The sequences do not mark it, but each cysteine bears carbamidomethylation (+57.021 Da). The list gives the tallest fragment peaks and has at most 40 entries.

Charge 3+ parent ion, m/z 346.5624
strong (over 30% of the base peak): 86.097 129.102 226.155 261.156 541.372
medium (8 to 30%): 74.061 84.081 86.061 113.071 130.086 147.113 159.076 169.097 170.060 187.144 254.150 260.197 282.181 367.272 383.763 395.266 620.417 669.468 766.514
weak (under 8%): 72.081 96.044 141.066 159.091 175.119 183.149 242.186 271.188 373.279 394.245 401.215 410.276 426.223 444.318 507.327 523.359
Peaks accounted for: [(147.113, "y_1 +K"), (74.061, "y_1++"), (260.197, "y_2 +I"), (373.279, "y_3 +I"), (187.144, "y_3++"), (444.318, "y_4 +A"), (541.372, "y_5 +P"), (271.188, "y_5++"), (669.468, "y_6 +K"), (766.514, "y_7 +P"), (383.763, "y_7++"), (159.076, "b_2 +GT"), (129.102, "y_1-H2O"), (130.086, "y_1-NH3"), (242.186, "y_2-H2O"), (141.066, "b_2-H2O"), (254.150, "b_3-H2O"), (169.097, "int PA"), (226.155, "int PK"), (282.181, "int PAI"), (394.245, "int PKPA"), (395.266, "int PAII"), (410.276, "int KPAI"), (507.327, "int PKPAI"), (620.417, "int PKPAII"), (84.081, "immonium K-NH3"), (86.097, "immonium L/I")]
Proposed sequence: GTLPKPAIIK (0.99)
PTMs: none | Calculated monoisotopic mass: 1036.6645 Da | Precursor mass error: +0.9 ppm | Intensity explained: 84% | Bond coverage: 8 of 9 | Measured neutral mass: 1036.665 Da | Residues the ladder does not order: G1-T2

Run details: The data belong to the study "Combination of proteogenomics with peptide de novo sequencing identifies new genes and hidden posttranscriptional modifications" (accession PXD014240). Sample: Sordaria macrospora. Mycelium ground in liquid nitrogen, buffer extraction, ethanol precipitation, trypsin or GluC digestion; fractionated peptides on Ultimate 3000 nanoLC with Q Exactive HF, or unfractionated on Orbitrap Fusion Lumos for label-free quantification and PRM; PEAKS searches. The sample: strain: R19027 (wild type); genotype: wild type; genome: PRJNA391581; material: mycelium; time: 7 days; medium: BMM liquid medium; method: trypsin digestion, pH 8. Enzymatic digestion was performed using trypsin.